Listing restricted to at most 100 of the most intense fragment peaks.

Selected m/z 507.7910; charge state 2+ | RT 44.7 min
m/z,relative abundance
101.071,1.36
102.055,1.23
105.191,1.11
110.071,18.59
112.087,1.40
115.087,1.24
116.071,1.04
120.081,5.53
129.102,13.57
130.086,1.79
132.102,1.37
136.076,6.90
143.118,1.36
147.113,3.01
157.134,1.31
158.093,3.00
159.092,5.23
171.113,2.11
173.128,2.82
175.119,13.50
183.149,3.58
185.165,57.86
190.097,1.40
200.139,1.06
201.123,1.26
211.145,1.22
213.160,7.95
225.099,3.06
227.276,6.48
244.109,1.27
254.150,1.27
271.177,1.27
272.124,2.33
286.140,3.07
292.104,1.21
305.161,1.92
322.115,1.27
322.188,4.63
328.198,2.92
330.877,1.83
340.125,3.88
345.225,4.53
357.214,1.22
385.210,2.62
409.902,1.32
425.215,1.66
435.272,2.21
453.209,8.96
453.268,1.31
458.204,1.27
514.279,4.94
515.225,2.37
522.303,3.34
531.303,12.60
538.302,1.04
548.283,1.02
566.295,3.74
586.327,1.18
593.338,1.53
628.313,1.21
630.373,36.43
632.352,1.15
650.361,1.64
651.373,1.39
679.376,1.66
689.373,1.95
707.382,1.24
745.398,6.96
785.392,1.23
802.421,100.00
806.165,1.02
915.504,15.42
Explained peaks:
- y1 +R, 175.12
- y3 +GL, 345.23
- y4 +W, 531.30
- y5 +V, 630.37
- y6 +D, 745.40
- y7 +G, 802.42
- y8 +I, 915.50
- b2 +VI, 213.16
- b4 +GD, 385.21
- y1-NH3, 158.09
- y2-NH3, 271.18
- y3-NH3, 328.20
- y4-NH3, 514.28
- y7-NH3, 785.39
- a2, 185.17
- a4, 357.21
- IG-CO internal, 143.12
- IG internal, 171.11
- WG internal, 244.11
- GDV internal, 272.12
- IGD internal, 286.14
- GDVW internal, 458.20
- imm R-NH3, 112.09
- imm W, 159.09
Call: VIGDVWGLR [99%]
Modified residues: none | Theoretical neutral mass: 1013.5658 Da | Backbone bonds with an ion: 7 of 8 | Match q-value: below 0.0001 | Observed mass: 1013.567 Da

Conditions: The digest was prepared with trypsin. Peptides were fragmented with HCD.